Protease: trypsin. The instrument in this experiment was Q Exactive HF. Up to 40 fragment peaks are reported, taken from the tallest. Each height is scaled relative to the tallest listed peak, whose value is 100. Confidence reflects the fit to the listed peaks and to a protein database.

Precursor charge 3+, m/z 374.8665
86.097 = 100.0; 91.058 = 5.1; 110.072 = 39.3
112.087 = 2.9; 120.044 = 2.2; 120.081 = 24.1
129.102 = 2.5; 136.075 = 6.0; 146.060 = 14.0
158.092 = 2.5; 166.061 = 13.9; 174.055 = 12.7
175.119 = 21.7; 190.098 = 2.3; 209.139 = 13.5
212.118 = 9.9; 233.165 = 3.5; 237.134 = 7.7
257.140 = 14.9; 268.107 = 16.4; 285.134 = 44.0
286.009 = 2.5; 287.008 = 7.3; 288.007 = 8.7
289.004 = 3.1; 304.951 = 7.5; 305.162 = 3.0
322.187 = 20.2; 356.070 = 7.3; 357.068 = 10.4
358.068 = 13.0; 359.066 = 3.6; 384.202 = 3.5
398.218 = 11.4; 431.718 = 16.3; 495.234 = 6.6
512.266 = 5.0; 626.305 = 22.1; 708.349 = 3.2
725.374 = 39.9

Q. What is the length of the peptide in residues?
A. Residue count: 9.

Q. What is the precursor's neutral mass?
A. 1121.578 Da = 3 × (m/z − 1.00728).

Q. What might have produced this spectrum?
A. IFHAGKM[Oxidation]FR - highly likely

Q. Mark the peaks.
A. 86.10 = Imm-L/I | 110.07 = Imm-H | 112.09 = Imm-R-17 | 120.08 = Imm-F | 158.09 = y1-17 | 175.12 = y1 | 233.17 = a2 | 257.14 = internal FH-28 | 285.13 = internal FH | 305.16 = y2-17 | 322.19 = y2 | 398.22 = b3 | 431.72 = y7^2+ | 708.35 = y6-17 | 725.37 = y6

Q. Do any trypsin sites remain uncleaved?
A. Yes: after K6 (1 in all).

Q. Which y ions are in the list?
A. y1, y2, y6 and y7.